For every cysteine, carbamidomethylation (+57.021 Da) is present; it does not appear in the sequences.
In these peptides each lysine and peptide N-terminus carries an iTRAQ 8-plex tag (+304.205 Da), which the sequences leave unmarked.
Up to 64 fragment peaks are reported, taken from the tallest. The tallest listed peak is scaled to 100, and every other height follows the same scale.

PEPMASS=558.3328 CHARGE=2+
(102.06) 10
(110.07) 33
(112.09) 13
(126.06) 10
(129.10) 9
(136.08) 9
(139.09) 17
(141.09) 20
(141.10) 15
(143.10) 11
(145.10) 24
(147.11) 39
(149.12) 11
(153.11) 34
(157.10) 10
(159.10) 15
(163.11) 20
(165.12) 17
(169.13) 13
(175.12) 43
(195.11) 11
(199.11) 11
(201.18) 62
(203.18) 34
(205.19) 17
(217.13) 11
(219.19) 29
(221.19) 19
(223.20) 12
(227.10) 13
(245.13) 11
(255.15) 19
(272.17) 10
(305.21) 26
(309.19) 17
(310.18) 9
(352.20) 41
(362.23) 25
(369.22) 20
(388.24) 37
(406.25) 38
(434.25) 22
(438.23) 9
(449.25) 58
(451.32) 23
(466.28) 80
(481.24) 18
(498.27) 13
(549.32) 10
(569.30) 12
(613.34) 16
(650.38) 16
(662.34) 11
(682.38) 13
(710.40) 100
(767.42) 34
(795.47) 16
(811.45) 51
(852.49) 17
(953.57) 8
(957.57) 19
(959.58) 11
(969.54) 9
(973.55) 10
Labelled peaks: 112.09 Imm-R-NH3, 175.12 y1, 255.15 y2-NH3, 272.17 y2, 352.20 y3-NH3, 369.22 y3, 449.25 y4-NH3, 466.28 y4, 549.32 precursor-H2O++, 613.34 y5, 650.38 b3, 710.40 y6
Top hit: TPFPPPR
Probability: 90%
PTMs: only the fixed ones
Chemical formula: C46[13C]7H82N13[15N]O12
Neutral mass: 1114.651 Da
Order not fixed by the main ion series: none

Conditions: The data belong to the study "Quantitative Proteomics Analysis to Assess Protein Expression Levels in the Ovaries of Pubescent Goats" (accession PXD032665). The sample was sourced from Capra hircus. Ovarian proteins extracted, trypsin digested, iTRAQ labelled and pooled; Easy-nLC 1200 C18 nano-LC (60 min gradient) coupled to Orbitrap Exploris 480, nano-ESI positive, data-dependent acquisition with HCD. Conditions of this sample: strain: Anhui white goat; material: ovary; itraq mix: prepubertal and pubertal ovaries. The protease used was trypsin.